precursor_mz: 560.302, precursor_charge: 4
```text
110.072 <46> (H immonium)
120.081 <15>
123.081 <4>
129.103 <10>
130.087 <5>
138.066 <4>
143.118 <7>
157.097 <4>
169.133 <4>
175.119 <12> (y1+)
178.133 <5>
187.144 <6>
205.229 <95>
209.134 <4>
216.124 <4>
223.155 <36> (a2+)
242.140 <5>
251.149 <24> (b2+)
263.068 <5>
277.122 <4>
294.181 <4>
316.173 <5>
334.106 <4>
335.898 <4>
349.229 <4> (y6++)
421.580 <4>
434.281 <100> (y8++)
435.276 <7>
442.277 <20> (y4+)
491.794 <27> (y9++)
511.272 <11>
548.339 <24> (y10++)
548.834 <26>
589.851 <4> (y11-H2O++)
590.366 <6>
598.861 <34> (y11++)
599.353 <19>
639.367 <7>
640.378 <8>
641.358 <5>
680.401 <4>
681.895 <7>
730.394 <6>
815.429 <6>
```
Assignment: HIMLVADMMTLDGIVRPIGR (high)
Chemical formula: C97H168N28O26S3
Theoretical neutral mass: 2237.1847 Da
Bonds covered: 8 of 19
Protein match: DNA-directed RNA polymerase subunit Rpo1C (rpo1C, Q8U0M5)
Protein positions: 306-325

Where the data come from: Sample organism: Pyrococcus furiosus. The sample: material: His-tag affinity eluate from cell lysate; genotype: His-tagged rpoD (RNA polymerase subunit D); treatment: pulldown bait: His-tagged RNA polymerase; time: 12 hours growth; medium: half-strength SME with yeast extract, peptone, pyruvate; setting: 95 °C, anaerobic. Protein digestion was performed with trypsin. Source instrument: Q Exactive HF.